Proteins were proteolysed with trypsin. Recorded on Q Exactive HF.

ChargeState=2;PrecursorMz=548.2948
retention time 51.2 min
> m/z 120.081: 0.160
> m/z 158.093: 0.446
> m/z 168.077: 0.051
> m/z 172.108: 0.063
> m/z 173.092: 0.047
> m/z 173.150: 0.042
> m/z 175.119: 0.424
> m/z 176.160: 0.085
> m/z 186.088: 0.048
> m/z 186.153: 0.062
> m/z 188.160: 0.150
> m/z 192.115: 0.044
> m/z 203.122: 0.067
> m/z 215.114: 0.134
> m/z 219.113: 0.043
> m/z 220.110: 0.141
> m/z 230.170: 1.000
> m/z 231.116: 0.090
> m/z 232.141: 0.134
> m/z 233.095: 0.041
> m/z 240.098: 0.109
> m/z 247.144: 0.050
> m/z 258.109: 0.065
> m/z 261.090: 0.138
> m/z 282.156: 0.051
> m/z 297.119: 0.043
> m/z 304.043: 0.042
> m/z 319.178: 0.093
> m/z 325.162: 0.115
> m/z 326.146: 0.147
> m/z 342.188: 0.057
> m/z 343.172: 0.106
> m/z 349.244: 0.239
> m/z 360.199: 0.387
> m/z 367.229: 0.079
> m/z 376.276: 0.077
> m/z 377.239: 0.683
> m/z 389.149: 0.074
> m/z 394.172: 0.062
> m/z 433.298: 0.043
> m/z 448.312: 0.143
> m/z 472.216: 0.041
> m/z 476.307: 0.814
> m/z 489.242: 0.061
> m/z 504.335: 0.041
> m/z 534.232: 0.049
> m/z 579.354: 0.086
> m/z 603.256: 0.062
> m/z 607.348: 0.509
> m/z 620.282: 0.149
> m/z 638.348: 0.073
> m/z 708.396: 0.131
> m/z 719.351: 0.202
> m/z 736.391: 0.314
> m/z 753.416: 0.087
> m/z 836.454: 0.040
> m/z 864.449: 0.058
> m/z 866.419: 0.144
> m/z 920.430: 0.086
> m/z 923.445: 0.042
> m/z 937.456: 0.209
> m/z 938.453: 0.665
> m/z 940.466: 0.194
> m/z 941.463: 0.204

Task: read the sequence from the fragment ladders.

Precursor record: m/z 548.2948 | charge 2+ | neutral mass 1094.575 Da.

The y-ion series, read from the C-terminus, with a start of 19.018 (water plus a proton):
y1 175.119: +156.101 = R
y2 232.141: +57.022 = G
y3 360.199: +128.058 = Q
y4 489.242: +129.043 = E
y5 620.282: +131.040 = M
y6 719.351: +99.069 = V
Spacing between the final y ion and MH+: 376.23 = F with the terminal +229.16

Reading from the N-terminal end, the b series starts at a proton (1.007):
b1 377.239: +376.232 = F with the terminal +229.16
b2 476.307: +99.068 = V
b3 607.348: +131.041 = M
b4 736.391: +129.043 = E
b5 864.449: +128.058 = Q
From the end of the b ladder to the whole peptide (MH+, less water): 213.12 = tentatively G + R, or N + V, order unknown

With a calculated mass of 1094.575 Da, [TMT6plex]-FVMEQGR is the matched peptide.

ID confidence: almost certain, 99%
Annotated peaks: 230.17 [cleaved tag] | 476.31 [b2] | 377.24 [b1] | 607.35 [b3] | 158.09 [y1-NH3] | 175.12 [y1] | 360.20 [y3] | 736.39 [b4] | 349.24 [a1] | 719.35 [y6] | 120.08 [immonium F] | 620.28 [y5] | 448.31 [a2] | 261.09 [int ME] | 215.11 [y2-NH3] | 232.14 [y2] | 708.40 [a4] | 240.10 [int EQ-H2O] | 343.17 [y3-NH3] | 231.12 [int VM] | 579.35 [a3] | 389.15 [int MEQ] | 203.12 [int VM-CO] | 258.11 [int EQ] | 603.26 [y5-NH3] | 489.24 [y4] | 864.45 [b5] | 342.19 [y3-H2O] | 186.09 [int QG] | 472.22 [y4-NH3] | 233.10 [int ME-CO] | 836.45 [a5]